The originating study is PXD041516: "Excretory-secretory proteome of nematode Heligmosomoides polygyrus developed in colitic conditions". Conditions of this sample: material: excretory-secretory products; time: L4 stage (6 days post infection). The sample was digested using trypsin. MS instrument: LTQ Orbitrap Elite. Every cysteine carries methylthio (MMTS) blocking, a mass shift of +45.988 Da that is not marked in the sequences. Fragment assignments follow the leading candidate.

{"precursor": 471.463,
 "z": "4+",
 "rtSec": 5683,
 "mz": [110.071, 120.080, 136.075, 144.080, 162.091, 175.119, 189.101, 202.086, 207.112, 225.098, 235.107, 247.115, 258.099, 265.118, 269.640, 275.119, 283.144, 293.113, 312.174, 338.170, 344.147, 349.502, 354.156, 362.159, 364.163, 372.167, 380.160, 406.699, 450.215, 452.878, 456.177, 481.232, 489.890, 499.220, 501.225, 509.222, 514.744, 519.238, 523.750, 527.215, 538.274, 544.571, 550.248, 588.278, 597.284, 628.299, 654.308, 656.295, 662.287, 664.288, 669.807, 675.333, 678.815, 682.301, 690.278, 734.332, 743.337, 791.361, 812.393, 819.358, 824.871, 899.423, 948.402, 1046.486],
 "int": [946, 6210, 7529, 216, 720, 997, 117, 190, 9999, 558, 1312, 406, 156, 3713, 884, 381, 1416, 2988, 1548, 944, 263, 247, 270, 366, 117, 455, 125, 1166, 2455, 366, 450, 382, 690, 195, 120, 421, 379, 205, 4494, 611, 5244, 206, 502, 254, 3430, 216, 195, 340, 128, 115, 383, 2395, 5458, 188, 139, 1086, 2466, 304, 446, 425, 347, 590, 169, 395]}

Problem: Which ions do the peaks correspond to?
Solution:
ion	m/z
immonium H	110.07
immonium F	120.08
immonium Y	136.08
y1	175.12
a2	207.11
int. SH	225.10
b2	235.11
int. YE-CO	265.12
y4²⁺	269.64
int. YE	293.11
y2	312.17
y5²⁺	338.17
int. SHH-H2O	344.15
y8³⁺	349.50
int. FSH-H2O	354.16
int. SHH	362.16
int. HPE	364.16
int. FSH	372.17
b3-H2O	380.16
y6²⁺	406.70
y7²⁺	450.22
y10³⁺	452.88
int. YEY	456.18
a4	499.22
y8-H2O²⁺	514.74
int. FFSH	519.24
y8²⁺	523.75
b4	527.22
y4	538.27
y12³⁺	550.25
y9-H2O²⁺	588.28
y9²⁺	597.28
a5	662.29
y10-H2O²⁺	669.81
y5	675.33
y10²⁺	678.82
b5	690.28
y11-H2O²⁺	734.33
y11²⁺	743.34
y6	812.39
y12²⁺	824.87
y7	899.42
y8	1046.49

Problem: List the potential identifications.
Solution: SFYEYFFSHHPEHR
Confidence: 0.99

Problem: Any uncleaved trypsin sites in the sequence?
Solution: Zero missed sites.

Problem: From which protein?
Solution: Myoglobin-1 (myb-1, G3C8V8), residues 49 to 62.

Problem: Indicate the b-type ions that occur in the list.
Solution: b2, b4 and b5.